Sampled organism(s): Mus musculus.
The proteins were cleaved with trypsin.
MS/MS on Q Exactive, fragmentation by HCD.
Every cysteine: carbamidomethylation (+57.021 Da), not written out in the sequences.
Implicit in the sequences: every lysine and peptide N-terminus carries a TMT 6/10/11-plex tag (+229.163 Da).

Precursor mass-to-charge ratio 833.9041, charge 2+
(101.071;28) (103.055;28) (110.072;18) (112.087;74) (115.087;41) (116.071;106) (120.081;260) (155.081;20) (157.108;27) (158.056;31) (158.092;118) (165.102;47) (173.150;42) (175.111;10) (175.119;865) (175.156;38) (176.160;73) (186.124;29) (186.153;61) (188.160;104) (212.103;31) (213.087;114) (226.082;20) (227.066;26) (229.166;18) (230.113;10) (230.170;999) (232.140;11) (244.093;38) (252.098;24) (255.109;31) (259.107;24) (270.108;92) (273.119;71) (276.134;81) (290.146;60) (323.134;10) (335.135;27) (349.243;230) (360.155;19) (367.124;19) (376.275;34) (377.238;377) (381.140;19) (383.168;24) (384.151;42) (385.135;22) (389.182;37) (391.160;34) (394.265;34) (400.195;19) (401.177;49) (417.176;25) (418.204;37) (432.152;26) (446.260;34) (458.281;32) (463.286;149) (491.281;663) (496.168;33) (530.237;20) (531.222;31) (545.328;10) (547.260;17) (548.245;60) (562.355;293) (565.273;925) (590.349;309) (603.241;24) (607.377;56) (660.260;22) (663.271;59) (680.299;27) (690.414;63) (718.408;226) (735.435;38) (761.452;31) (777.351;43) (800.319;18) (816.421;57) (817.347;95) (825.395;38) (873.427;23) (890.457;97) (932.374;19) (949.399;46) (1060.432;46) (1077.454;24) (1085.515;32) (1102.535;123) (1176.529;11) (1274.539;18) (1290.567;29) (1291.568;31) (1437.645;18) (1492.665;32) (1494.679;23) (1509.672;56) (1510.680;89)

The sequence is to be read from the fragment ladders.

The precursor, m/z 833.9041 with charge state 2+, has neutral mass 1665.794 Da.

Start at 19.018 (water plus a proton) and follow the y series from the C-terminus:
y1 175.119: +156.101 = R
y2 290.146: +115.027 = D
y3 418.204: +128.058 = Q
y4 565.273: +147.069 = F
y5 680.299: +115.026 = D
y6 777.351: +97.052 = P
y8 949.399: +172.048 = tentatively D + G, order unknown
y9 1077.454: +128.055 = Q
y10 1176.529: +99.075 = V
y11 1290.567: +114.038 = N
What is left from the last y ion to MH+: 376.23 = F with the terminal +229.16

Beginning at a proton (1.007), read the b ions from the N-terminus:
b1 377.238: +376.231 = F with the terminal +229.16
b2 491.281: +114.043 = N
b3 590.349: +99.068 = V
b4 718.408: +128.059 = Q
b6 890.457: +172.049 = tentatively D + G, order unknown
b8 1102.535: +212.078 = tentatively D + P, order unknown

These singly charged ions give only part of the sequence: FNVQ<gap 172.049>PDFQDR.

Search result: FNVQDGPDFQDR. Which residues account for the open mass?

172.049 = DG (calculated 172.048)
The peptide's calculated mass is 1665.795 Da.

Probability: 0.99
Labelled peaks:
ion	m/z
y1+	175.12
y2+	290.15
y3+	418.20
y4+	565.27
y5+	680.30
y6+	777.35
y6++	389.18
y8+	949.40
y9+	1077.45
y10+	1176.53
y11+	1290.57
b1+	377.24
b2+	491.28
b3+	590.35
b4+	718.41
b6+	890.46
b8+	1102.54
y1-H2O+	157.11
y1-NH3+	158.09
y2-NH3+	273.12
y3-H2O+	400.20
y3-NH3+	401.18
y4-H2O+	547.26
y4-NH3+	548.25
y5-NH3+	663.27
y7-NH3+	817.35
y8-NH3+	932.37
y9-NH3+	1060.43
b6-NH3+	873.43
b8-NH3+	1085.52
a1+	349.24
a2+	463.29
a3+	562.36
a4+	690.41
precursor-NH3++	825.40
internal GP	155.08
internal PD	213.09
internal QD	244.09
internal DGP	270.11
internal FQ	276.13
internal PDF	360.16
internal DGPD	385.14
internal DFQ	391.16
internal GPDF	417.18
internal PDFQD	603.24
imm Q	101.07
imm R-NH3	112.09
imm F	120.08
tag ion	230.17
y11+ isotope	1291.57